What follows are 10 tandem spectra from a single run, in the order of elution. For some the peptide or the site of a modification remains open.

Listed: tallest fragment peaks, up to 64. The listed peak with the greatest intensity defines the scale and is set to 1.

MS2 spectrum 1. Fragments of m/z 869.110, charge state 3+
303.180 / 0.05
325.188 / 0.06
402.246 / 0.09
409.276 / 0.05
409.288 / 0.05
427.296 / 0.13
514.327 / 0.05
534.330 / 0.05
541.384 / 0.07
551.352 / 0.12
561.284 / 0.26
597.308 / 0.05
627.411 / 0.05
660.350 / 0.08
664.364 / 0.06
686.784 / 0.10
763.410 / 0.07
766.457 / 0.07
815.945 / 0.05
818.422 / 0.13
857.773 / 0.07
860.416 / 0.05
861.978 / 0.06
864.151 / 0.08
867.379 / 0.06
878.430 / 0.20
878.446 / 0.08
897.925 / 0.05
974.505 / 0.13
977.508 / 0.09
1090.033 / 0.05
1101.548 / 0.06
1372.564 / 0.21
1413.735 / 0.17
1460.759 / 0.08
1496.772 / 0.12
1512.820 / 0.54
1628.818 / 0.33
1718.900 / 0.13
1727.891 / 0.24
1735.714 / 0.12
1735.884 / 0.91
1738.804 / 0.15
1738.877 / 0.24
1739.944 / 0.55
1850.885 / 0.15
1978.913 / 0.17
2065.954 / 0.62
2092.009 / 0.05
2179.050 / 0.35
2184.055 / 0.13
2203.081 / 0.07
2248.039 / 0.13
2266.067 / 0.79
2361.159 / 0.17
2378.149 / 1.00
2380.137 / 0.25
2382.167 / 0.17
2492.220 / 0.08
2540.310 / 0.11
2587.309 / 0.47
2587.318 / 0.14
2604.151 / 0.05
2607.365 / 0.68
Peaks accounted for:
y2: 303.180
y3: 402.246
y6: 763.410
y7: 878.446
y8: 977.508
y16: 1850.885
y17: 1978.913
y18: 2065.954
y19: 2179.050
y19²⁺: 1090.033
y20: 2266.067
y22: 2492.220
b4: 427.296
b6: 627.411
b13: 1413.735
b15: 1628.818
b16: 1727.891
y7-H2O: 860.416
y20-H2O: 2248.039
y21-H2O: 2361.159
b4-H2O: 409.276
b14-H2O: 1496.772
ID: LLISLSQGNRDESTNVDM(ox)TLVQR
Confidence: very strong, 99%
Precursor neutral mass: 2604.308 Da | Order not fixed by the main ion series: G8-S13, T14-N15, M18-L20, Q22-R23

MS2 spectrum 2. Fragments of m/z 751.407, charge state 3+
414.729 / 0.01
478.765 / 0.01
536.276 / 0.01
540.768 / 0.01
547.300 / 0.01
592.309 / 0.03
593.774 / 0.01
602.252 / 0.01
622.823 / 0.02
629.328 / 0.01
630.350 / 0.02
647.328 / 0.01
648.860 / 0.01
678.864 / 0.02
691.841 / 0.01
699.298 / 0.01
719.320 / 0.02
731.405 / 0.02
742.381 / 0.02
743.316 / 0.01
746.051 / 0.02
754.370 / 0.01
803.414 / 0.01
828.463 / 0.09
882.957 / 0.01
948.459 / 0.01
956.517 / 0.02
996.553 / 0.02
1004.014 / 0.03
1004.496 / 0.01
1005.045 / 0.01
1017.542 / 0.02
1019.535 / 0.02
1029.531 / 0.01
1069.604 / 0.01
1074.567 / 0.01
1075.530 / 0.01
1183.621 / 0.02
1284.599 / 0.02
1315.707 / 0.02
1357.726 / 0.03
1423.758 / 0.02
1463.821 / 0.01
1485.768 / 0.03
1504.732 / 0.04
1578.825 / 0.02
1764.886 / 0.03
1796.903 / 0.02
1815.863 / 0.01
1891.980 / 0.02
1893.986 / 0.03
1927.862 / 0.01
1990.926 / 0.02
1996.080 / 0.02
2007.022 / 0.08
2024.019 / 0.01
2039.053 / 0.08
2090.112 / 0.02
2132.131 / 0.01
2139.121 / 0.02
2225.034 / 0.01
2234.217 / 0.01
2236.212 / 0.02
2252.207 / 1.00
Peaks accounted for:
y6: 731.405
y7: 828.463
y7²⁺: 414.729
y8: 956.517
y8²⁺: 478.765
y9: 1069.604
y15: 1764.886
y15²⁺: 882.957
y18: 2139.121
b10: 1183.621
b10²⁺: 592.309
b11²⁺: 648.860
b14: 1578.825
b9-NH3: 1019.535
precursor: 2252.207
ID: LVFKGEQSFFLQPGEKLER
Confidence: strong, 90%
Precursor neutral mass: 2251.199 Da | Order not fixed by the main ion series: V2-K4, G5-F10, E15-R19

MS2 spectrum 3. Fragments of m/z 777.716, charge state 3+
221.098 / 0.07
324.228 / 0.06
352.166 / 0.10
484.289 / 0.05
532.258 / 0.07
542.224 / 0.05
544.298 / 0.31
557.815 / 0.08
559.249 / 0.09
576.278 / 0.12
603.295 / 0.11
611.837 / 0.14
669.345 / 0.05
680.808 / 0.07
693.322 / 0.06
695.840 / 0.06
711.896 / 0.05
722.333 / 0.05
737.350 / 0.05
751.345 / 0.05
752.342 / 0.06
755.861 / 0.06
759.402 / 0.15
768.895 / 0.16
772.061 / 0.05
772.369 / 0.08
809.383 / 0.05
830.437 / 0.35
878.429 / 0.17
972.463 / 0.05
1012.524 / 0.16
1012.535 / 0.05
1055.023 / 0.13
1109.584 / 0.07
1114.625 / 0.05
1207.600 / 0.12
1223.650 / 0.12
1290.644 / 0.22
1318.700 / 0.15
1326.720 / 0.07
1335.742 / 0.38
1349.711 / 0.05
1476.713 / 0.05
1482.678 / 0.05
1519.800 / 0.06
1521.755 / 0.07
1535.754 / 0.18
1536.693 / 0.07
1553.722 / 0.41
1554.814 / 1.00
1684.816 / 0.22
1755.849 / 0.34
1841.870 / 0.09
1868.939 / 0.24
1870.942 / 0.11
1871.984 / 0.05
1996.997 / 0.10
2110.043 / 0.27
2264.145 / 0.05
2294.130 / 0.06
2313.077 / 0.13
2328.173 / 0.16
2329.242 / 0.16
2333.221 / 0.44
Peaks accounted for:
y6: 759.402
y7: 830.437
y11: 1349.711
y13: 1521.755
y14: 1684.816
y15: 1755.849
y15²⁺: 878.429
y16: 1868.939
y17: 1996.997
b5: 576.278
b13²⁺: 751.345
b5-NH3: 559.249
ID: GYNQLAYDGKDYLALNEDLR
Confidence: strong, 90%
Precursor neutral mass: 2330.126 Da | Order not fixed by the main ion series: G1-N3, D8-G9, K10-L13, L15-R20

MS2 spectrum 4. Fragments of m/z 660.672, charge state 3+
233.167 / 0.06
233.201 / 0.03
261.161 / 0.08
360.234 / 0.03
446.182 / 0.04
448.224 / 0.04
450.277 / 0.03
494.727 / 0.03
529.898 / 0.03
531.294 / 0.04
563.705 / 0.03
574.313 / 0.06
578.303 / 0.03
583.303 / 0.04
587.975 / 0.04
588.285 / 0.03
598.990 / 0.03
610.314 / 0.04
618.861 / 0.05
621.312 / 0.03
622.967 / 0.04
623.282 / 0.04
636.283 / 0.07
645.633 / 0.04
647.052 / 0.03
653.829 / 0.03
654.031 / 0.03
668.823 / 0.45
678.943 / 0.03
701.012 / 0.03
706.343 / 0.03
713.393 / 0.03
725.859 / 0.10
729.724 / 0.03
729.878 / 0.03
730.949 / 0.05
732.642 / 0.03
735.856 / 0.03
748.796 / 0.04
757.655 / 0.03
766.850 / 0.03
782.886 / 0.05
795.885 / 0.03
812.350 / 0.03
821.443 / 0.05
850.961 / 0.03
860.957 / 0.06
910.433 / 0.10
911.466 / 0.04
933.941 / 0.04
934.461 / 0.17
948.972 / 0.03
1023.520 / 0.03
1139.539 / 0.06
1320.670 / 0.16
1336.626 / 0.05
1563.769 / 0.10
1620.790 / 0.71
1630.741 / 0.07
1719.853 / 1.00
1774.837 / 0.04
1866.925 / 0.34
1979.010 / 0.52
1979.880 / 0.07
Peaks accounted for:
y3: 450.277
y7: 910.433
y8: 1023.520
y11: 1336.626
y11²⁺: 668.823
y13: 1563.769
y14: 1620.790
y15: 1719.853
y16: 1866.925
b2: 261.161
b3: 360.234
b5: 531.294
a2: 233.167
ID: LFVGNLPTDITEDDFKR
Confidence: very strong, 99%
Precursor neutral mass: 1978.994 Da | Order not fixed by the main ion series: P7-D9, T11-D14, F15-R17

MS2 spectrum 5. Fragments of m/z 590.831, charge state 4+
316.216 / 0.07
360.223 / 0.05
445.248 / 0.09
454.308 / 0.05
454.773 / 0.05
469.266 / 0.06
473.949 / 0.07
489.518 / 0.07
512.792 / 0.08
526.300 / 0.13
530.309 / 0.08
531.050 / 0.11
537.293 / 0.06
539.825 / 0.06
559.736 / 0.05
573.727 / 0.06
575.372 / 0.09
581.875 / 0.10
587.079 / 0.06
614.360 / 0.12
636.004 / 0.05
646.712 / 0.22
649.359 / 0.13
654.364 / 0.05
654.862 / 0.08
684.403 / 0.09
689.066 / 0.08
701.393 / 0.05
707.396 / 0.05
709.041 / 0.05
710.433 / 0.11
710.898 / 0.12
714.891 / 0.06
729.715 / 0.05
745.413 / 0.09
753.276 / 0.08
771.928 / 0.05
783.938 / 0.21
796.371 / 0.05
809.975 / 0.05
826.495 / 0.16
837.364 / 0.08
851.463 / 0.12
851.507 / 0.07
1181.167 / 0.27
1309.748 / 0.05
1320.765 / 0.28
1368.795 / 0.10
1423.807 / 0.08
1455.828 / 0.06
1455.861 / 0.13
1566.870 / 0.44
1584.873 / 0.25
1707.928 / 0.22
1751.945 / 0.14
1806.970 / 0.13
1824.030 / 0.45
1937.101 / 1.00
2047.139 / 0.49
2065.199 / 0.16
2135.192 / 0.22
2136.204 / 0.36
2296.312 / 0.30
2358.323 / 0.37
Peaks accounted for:
y9²⁺: 539.825
y9³⁺: 360.223
y11: 1320.765
y12²⁺: 710.433
y12³⁺: 473.949
y13: 1566.870
y13²⁺: 783.938
y15: 1824.030
y16: 1937.101
y17: 2065.199
y17³⁺: 689.066
y18: 2136.204
b5: 537.293
y15-NH3: 1806.970
y17-H2O: 2047.139
ID: (pyro)-QLAQIKEM(ox)VELPLRHPALFK
Confidence: moderate, 65%
Not ruled out: something else - very weak, 35%
Precursor neutral mass: 2359.295 Da

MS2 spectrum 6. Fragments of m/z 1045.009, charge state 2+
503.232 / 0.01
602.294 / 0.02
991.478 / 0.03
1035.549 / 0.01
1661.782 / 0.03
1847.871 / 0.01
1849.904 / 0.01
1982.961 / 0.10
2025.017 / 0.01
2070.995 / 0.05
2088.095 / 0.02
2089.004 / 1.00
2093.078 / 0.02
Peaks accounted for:
y16: 1847.871
b4: 503.232
b5: 602.294
precursor: 2089.004
ID: IQNM(ox)VIDASTYLFEATEK
Confidence: weak, 60%
Not ruled out: something else - weak, 40%
Precursor neutral mass: 2088.003 Da

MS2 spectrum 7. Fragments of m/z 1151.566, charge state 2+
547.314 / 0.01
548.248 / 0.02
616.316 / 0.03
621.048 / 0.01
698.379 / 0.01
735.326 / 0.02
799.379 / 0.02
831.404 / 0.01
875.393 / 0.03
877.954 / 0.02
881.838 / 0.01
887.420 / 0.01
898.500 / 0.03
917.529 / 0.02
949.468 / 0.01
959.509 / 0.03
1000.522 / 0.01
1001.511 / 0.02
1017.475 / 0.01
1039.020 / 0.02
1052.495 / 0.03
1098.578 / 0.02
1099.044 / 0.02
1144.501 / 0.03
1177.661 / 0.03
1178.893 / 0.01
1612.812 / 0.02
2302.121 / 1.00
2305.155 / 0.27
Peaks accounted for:
y5: 616.316
y8: 875.393
y16²⁺: 877.954
b6: 548.248
b9: 887.420
b10: 1000.522
ID: AGASFNPELLTNVLDGSPENTR
Confidence: weak, 60%
Not ruled out: something else - weak, 40%
Precursor neutral mass: 2301.117 Da

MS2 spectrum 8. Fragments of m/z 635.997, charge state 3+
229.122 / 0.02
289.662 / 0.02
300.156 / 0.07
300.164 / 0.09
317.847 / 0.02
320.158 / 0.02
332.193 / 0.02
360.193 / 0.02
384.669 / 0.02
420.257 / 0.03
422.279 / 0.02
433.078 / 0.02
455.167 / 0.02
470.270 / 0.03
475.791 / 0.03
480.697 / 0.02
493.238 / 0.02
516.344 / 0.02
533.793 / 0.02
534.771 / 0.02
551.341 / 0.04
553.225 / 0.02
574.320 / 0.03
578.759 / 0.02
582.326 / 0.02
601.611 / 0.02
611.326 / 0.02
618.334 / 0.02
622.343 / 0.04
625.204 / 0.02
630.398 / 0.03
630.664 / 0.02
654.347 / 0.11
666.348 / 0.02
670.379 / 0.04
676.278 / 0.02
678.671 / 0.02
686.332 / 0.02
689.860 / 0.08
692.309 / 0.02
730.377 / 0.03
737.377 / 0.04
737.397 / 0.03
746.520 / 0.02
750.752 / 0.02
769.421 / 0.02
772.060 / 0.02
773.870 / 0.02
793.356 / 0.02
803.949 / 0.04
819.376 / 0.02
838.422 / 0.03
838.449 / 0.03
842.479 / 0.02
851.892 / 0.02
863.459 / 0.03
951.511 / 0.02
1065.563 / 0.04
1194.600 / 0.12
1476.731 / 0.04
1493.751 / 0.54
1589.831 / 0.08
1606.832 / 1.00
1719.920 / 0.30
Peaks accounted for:
y3: 422.279
y5: 666.348
y6: 737.377
y7: 838.422
y8: 951.511
y9: 1065.563
y10: 1194.600
y11²⁺: 654.347
y12²⁺: 689.860
y13: 1493.751
y14: 1606.832
y15: 1719.920
b3: 300.156
y6-H2O²⁺: 360.193
y13-NH3: 1476.731
y14-NH3: 1589.831
ID: DAILDALENLTADEFKK
Confidence: very strong, 99%
Precursor neutral mass: 1904.969 Da | Order not fixed by the main ion series: D1-A2, D13-E14, F15-K17

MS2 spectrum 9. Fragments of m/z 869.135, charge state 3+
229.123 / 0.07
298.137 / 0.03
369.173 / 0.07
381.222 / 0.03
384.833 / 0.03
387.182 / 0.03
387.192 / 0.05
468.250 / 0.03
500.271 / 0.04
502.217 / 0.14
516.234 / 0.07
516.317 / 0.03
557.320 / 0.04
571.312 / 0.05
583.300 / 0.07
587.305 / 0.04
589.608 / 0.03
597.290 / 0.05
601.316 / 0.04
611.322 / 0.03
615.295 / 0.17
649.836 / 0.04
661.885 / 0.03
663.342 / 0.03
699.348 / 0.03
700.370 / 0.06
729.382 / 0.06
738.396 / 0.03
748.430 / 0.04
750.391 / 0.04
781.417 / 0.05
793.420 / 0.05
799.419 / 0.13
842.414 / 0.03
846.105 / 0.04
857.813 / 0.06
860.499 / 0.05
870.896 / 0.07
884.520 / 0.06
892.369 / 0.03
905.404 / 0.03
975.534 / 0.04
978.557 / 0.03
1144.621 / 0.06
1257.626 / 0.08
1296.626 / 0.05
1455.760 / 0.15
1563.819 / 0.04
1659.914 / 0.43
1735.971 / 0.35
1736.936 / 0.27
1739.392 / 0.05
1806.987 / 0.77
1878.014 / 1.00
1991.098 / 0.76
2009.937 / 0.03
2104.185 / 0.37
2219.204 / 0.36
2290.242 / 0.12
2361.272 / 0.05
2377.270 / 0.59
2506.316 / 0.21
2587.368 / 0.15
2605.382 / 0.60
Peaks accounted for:
y15: 1659.914
y16: 1806.987
y17: 1878.014
y18: 1991.098
y19: 2104.185
y20: 2219.204
y21: 2290.242
y22: 2377.270
y23: 2506.316
b2: 229.123
b4: 387.192
b5: 502.217
b6: 615.295
b8: 799.419
y4-NH3: 500.271
b3-H2O: 298.137
b4-H2O: 369.173
b6-H2O: 597.290
b8-H2O: 781.417
a6: 587.305
precursor: 2605.382
ID: VESADLLAFPAYLLGIDSGRLQEK
Confidence: strong, 90%
Precursor neutral mass: 2604.383 Da | Order not fixed by the main ion series: P10-K24

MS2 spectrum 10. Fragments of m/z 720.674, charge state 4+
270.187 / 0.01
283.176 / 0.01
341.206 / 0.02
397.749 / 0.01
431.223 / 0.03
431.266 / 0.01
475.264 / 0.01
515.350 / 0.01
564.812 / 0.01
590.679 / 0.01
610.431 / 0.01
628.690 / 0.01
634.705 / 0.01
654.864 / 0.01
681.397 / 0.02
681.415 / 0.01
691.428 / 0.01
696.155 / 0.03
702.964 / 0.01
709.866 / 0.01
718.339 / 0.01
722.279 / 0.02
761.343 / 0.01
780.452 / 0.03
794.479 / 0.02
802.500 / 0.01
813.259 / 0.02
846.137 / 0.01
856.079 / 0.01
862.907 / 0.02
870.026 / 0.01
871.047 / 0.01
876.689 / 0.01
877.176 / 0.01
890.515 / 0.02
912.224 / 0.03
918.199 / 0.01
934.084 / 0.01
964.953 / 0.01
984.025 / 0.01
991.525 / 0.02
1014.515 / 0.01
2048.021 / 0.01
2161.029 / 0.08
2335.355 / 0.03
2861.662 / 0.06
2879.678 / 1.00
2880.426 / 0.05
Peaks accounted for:
y4: 431.266
y6: 681.397
y6²⁺: 341.206
y7: 794.479
y7²⁺: 397.749
y16²⁺: 870.026
y21: 2335.355
b3: 270.187
b17³⁺: 634.705
precursor: 2879.678
ID: VIGFKPEEIQTAYKILAAILHLGNLK
Confidence: strong, 90%
Precursor neutral mass: 2878.667 Da | Order not fixed by the main ion series: V1-G3, F4-K5, P6-Q10, T11-A17, A18-I19, H21-L22, G23-K26

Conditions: organism=Bos taurus. Conditions of this sample: material: feces; setting: rewilded free-ranging herd, forest and coastal foraging; extract: microbial cell protein, in-gel tryptic digest. The sample was digested using trypsin. Spectra from timsTOF Pro.